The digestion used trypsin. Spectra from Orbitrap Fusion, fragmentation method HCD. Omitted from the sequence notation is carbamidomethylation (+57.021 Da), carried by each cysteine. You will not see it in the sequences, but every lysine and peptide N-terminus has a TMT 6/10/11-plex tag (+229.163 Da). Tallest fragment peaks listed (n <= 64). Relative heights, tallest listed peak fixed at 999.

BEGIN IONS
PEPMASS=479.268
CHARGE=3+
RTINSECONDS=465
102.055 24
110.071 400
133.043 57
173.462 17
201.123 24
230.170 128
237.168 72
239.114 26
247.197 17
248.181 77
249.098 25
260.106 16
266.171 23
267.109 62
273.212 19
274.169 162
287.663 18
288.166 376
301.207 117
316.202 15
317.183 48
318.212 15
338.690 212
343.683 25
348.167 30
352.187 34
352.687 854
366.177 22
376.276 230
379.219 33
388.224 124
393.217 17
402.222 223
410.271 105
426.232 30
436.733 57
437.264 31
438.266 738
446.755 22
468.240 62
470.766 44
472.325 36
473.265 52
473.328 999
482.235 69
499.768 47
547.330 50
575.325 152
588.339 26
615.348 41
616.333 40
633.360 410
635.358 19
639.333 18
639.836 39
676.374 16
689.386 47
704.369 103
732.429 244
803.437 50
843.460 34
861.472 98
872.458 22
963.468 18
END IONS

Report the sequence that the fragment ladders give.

Precursor (3+) at m/z 479.268: neutral mass 1434.782 Da.

y series, read from the C-terminus, starting from water plus a proton (19.018):
y1 376.276: +357.258 = K(+229.16)
y2 473.328: +97.052 = P
y3 633.360: +160.032 = C(+57.02)
y4 732.429: +99.069 = V
y5 861.472: +129.043 = E
Gap from the last y ion to MH+: 574.32 = an unread stretch

We read the b series from the N-terminus, starting from a proton (1.007):
b1 301.207: +300.200 = A with the terminal +229.16
b2 438.266: +137.059 = H
b3 575.325: +137.059 = H
b4 704.369: +129.044 = E
b5 803.437: +99.068 = V
b6 963.468: +160.031 = C(+57.02)
Delta mass, final b ion to full peptide (MH+ minus water): 454.31 = a gap that fits K(+229.16) + P (order open)

The peptide assignment is AHHEVCPK, for which the calculated mass is 1434.781 Da.

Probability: 99%
Labelled peaks:
473.328 → y2
352.687 → b4 2+
438.266 → b2
633.360 → y3
110.071 → immonium H
288.166 → b3 2+
732.429 → y4
376.276 → y1
402.222 → b5 2+
575.325 → b3
230.170 → cleaved tag
301.207 → b1
410.271 → a2
704.369 → b4
861.472 → y5
237.168 → y2 2+
482.235 → b6 2+
267.109 → internal-HE
133.043 → immonium C(cam)
473.265 → parent-H2O 3+
803.437 → b5
547.330 → a3
317.183 → y3 2+
499.768 → y6 2+
615.348 → y3-H2O
616.333 → y3-NH3
843.460 → y5-H2O
348.167 → internal-HEV-H2O
239.114 → internal-HE-CO
249.098 → internal-HE-H2O
343.683 → b4-H2O 2+
102.055 → immonium E
366.177 → internal-HEV
273.212 → a1
963.468 → b6
393.217 → b5-H2O 2+
676.374 → a4
260.106 → internal-VC